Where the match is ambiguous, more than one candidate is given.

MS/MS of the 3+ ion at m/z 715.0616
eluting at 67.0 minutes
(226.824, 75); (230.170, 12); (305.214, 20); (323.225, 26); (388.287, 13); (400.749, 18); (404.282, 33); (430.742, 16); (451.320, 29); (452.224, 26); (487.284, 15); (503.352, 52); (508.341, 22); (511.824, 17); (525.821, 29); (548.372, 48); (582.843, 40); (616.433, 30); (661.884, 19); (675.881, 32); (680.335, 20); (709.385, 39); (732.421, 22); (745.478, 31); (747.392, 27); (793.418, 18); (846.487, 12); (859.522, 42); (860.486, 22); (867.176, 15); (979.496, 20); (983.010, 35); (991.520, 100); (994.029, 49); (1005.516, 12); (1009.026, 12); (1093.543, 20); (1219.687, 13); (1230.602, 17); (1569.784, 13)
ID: [TMTpro]-LRPEIHNWIVENYR (very high, 99%)
Mods: a TMTpro tag on the N-terminus
Formula: C92[13C]7H152N26[15N]2O25
Theoretical neutral mass: 2142.1659 Da
Error: -1.4 ppm
Taxon: Bdellovibrio bacteriovorus
Precursor neutral mass: 2142.163 Da
Peak labels: 452.224 -> y3, 680.335 -> y5, 793.418 -> y6, 979.496 -> y7, 1093.543 -> y8, 1230.602 -> y9, 1569.784 -> y12, 400.749 -> b4++, 525.821 -> b6++, 582.843 -> b7++, 675.881 -> b8++, 732.421 -> b9++, 846.487 -> b11++, 709.385 -> p-NH3+++, 305.214 -> whole tag

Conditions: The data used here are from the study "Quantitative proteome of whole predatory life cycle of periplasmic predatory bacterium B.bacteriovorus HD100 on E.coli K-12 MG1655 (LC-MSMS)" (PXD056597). The sample analysed here came from Bdellovibrio bacteriovorus HD100. Sample conditions: strain: HD100 and K-12 MG1655; material: cell pellet; genotype: wild type; medium: Ca/HEPES buffer. Cleavage enzyme: trypsin. Note that the instrument was Orbitrap Fusion Lumos.